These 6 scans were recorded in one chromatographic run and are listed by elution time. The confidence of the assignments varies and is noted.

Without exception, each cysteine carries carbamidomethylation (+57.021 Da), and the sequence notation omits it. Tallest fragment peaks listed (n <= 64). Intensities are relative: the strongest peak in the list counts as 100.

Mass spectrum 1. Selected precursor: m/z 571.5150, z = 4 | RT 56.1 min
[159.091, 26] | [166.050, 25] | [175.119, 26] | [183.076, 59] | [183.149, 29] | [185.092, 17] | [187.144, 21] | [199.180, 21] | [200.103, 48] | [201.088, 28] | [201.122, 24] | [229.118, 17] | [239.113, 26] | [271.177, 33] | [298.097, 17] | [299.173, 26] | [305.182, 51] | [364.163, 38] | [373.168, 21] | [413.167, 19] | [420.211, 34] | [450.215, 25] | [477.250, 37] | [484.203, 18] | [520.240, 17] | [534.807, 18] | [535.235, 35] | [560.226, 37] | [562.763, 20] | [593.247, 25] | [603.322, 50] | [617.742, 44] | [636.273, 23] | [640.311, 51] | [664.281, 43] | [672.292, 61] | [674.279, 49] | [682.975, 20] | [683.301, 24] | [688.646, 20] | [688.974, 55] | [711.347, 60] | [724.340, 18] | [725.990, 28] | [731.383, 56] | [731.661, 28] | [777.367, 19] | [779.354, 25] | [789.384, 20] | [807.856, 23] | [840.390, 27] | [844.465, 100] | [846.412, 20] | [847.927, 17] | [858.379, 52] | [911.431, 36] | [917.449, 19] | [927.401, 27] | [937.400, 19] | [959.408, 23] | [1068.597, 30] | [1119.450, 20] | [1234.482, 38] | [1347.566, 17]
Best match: AQQTHTGPILDCTWHDDGTK picked at isotope +2 (99%)
Modifications: only the fixed ones
Matched intensity: 34%
Ions assigned:
m/z 305.182: y3
m/z 420.211: y4
m/z 535.235: y5
m/z 672.292: y6
m/z 858.379: y7
m/z 959.408: y8
m/z 1119.450: y9
m/z 560.226: y9++
m/z 1234.482: y10
m/z 617.742: y10++
m/z 1347.566: y11
m/z 674.279: y11++
m/z 779.354: y13++
m/z 807.856: y14++
m/z 200.103: b2
m/z 724.340: b7
m/z 183.076: b2-NH3
m/z 917.449: b9-NH3
m/z 159.091: immonium W

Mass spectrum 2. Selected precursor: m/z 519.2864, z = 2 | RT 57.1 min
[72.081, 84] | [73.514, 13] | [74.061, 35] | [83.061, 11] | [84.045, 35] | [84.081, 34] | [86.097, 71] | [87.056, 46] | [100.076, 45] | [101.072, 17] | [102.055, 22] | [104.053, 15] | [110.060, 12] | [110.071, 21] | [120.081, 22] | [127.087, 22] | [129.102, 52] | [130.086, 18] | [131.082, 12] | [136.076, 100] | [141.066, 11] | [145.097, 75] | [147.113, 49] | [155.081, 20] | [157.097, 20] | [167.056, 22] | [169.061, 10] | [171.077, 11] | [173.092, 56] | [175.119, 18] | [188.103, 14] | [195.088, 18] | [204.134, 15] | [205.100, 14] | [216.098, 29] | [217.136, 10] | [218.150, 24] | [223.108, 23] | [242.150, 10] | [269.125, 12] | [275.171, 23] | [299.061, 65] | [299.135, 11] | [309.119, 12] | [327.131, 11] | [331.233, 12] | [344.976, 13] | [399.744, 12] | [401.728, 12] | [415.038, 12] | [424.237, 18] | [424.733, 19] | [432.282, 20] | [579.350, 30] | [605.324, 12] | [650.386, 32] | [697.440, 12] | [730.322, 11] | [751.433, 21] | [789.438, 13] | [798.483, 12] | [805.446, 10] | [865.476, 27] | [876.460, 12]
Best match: ATNTAFTLAK (99%)
Modifications: none
Mass error: +2.8 ppm
Matched intensity: 44%
Ions assigned:
m/z 147.113: y1
m/z 218.150: y2
m/z 331.233: y3
m/z 432.282: y4
m/z 579.350: y5
m/z 650.386: y6
m/z 751.433: y7
m/z 865.476: y8
m/z 173.092: b2
m/z 129.102: y1-H2O
m/z 130.086: y1-NH3
m/z 424.237: y8-H2O++
m/z 424.733: y8-NH3++
m/z 155.081: b2-H2O
m/z 269.125: b3-H2O
m/z 145.097: a2
m/z 74.061: immonium T
m/z 84.081: immonium K-NH3
m/z 86.097: immonium L/I
m/z 87.056: immonium N
m/z 120.081: immonium F

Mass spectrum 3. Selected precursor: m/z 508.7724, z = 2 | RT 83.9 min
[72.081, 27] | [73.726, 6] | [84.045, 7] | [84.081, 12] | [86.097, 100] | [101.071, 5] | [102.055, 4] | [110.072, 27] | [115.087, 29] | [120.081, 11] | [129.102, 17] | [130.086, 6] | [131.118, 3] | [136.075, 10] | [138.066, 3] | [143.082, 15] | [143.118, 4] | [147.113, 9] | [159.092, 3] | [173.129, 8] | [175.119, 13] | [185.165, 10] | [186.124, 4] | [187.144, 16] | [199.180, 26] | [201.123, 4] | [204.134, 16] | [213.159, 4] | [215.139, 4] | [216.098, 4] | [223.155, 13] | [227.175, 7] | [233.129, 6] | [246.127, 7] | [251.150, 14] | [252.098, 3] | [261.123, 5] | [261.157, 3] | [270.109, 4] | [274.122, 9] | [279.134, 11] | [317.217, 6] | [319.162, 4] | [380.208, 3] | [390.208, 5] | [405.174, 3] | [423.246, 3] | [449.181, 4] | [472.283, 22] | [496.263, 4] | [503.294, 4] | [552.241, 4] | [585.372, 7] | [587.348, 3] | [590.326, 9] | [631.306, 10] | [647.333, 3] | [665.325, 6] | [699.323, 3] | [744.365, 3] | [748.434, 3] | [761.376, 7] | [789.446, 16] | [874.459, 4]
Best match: HLFWDIGK picked at isotope +1 (55%)
Ions assigned:
m/z 147.113: y1
m/z 204.134: y2
m/z 317.217: y3
m/z 251.150: b2
m/z 699.323: b5
m/z 129.102: y1-H2O
m/z 130.086: y1-NH3
m/z 186.124: y2-H2O
m/z 380.208: b3-H2O
m/z 223.155: a2
m/z 449.181: int. FWD
m/z 84.081: immonium K-NH3
m/z 86.097: immonium L/I
m/z 110.072: immonium H
m/z 120.081: immonium F
m/z 159.092: immonium W

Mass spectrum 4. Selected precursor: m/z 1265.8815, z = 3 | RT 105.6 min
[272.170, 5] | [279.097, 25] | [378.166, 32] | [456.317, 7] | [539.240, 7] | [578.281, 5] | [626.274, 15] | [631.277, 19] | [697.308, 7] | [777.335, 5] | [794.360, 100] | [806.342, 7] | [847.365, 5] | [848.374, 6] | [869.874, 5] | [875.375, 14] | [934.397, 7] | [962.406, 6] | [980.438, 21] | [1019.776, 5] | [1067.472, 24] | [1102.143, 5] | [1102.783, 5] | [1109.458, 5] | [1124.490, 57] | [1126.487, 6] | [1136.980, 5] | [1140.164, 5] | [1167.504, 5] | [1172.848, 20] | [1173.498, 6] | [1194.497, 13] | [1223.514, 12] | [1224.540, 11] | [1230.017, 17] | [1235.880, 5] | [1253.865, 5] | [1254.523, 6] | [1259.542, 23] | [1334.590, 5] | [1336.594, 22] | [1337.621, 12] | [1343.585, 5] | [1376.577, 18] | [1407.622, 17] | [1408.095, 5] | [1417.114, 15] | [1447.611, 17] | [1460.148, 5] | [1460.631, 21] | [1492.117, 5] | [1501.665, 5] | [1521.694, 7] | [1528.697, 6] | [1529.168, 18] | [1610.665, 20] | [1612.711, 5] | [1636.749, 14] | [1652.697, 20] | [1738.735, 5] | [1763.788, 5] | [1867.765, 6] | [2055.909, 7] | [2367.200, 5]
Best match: YDVLSCHSFNLAN[Deamidated]NQYEQYADHGSWPASGFCR picked at isotope +1 (65%); YDVLSCHSFNLANN[Deamidated]QYEQYADHGSWPASGFCR picked at isotope +1 (20%); YDVLSCHSFNLANNQ[Deamidated]YEQYADHGSWPASGFCR picked at isotope +1 (5%)
Ions assigned, taking the likeliest candidate:
m/z 539.240: y4
m/z 626.274: y5
m/z 697.308: y6
m/z 794.360: y7
m/z 980.438: y8
m/z 1067.472: y9
m/z 1124.490: y10
m/z 631.277: y11++
m/z 1376.577: y12
m/z 1447.611: y13
m/z 1610.665: y14
m/z 1738.735: y15
m/z 869.874: y15++
m/z 1867.765: y16
m/z 934.397: y16++
m/z 1136.980: y19++
m/z 1194.497: y20++
m/z 1230.017: y21++
m/z 1343.585: y23++
m/z 1417.114: y24++
m/z 1460.631: y25++
m/z 1529.168: y26++
m/z 1652.697: y28++
m/z 1172.848: y30+++
m/z 279.097: b2
m/z 378.166: b3
m/z 578.281: b5
m/z 875.375: b7
m/z 962.406: b8
m/z 1109.458: b9
m/z 1223.514: b10
m/z 1336.594: b11
m/z 1407.622: b12
m/z 1408.095: b24++
m/z 777.335: y7-NH3
m/z 1334.590: y23-H2O++
m/z 1492.117: b25-H2O++
m/z 1259.542: p-H2O+++

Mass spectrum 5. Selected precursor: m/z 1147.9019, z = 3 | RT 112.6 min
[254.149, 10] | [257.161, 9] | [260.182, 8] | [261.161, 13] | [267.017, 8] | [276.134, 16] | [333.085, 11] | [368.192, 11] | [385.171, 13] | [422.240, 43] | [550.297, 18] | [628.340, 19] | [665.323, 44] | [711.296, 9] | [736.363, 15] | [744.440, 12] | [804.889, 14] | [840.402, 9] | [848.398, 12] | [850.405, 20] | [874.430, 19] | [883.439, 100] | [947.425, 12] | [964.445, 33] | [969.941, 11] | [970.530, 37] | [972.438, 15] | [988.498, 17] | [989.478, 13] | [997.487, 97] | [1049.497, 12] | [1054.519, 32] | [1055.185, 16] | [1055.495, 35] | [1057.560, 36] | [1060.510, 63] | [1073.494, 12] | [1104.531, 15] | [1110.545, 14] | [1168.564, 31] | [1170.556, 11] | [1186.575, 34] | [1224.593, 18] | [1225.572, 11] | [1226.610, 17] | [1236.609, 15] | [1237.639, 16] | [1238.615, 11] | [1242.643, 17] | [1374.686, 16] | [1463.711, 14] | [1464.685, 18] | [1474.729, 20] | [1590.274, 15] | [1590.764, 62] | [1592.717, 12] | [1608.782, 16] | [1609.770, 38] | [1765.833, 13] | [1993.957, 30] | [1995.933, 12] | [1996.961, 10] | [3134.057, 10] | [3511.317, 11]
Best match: IFPGVNSSGEMLTIPMPGHTMGQSPEAIASVQR picked at isotope +2 (90%)
Modifications: none
Matched intensity: 46%
Ions assigned:
m/z 744.440: y7
m/z 970.530: y9
m/z 1057.560: y10
m/z 1242.643: y12
m/z 1474.729: y14
m/z 1765.833: y17
m/z 883.439: y17++
m/z 1993.957: y19
m/z 997.487: y19++
m/z 1104.531: y21++
m/z 1226.610: y23++
m/z 1463.711: y28++
m/z 1590.274: y31++
m/z 1060.510: y31+++
m/z 261.161: b2
m/z 628.340: b6
m/z 874.430: y17-H2O++
m/z 254.149: int. PGV
m/z 368.192: int. PGVN
m/z 385.171: int. SPEA
m/z 1590.764: y31++ 13C

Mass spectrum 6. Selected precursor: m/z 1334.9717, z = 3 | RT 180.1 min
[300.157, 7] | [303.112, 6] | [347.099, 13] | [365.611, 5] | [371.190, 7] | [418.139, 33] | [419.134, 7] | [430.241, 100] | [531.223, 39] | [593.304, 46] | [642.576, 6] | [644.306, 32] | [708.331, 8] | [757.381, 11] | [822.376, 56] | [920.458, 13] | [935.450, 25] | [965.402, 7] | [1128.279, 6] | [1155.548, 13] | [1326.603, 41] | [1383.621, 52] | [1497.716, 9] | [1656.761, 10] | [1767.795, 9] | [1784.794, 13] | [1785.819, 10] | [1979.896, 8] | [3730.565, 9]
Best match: DCAAIILYTAENATQVALDAIQCLGGNGYINDYPTGR picked at isotope +1 (80%); DCAAIILYTAEN[Deamidated]ATQVALDAIQCLGGNGYINDYPTGR (5%)
Either deamidation, or the instrument picked a heavier isotope.
Ions assigned, taking the likeliest candidate:
m/z 430.241: y4
m/z 593.304: y5
m/z 708.331: y6
m/z 822.376: y7
m/z 935.450: y8
m/z 1155.548: y10
m/z 1326.603: y12
m/z 1383.621: y13
m/z 1656.761: y15
m/z 1784.794: y16
m/z 347.099: b3
m/z 418.139: b4
m/z 531.223: b5
m/z 644.306: b6
m/z 757.381: b7
m/z 920.458: b8
m/z 1767.795: y16-NH3
m/z 300.157: int. ALD
m/z 303.112: int. CAA
m/z 371.190: int. ALDA

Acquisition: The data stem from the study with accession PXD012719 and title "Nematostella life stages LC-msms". The sample is from Nematostella vectensis. The protein sample was treated with trypsin for digestion. How were the spectra acquired? On Q Exactive, using HCD.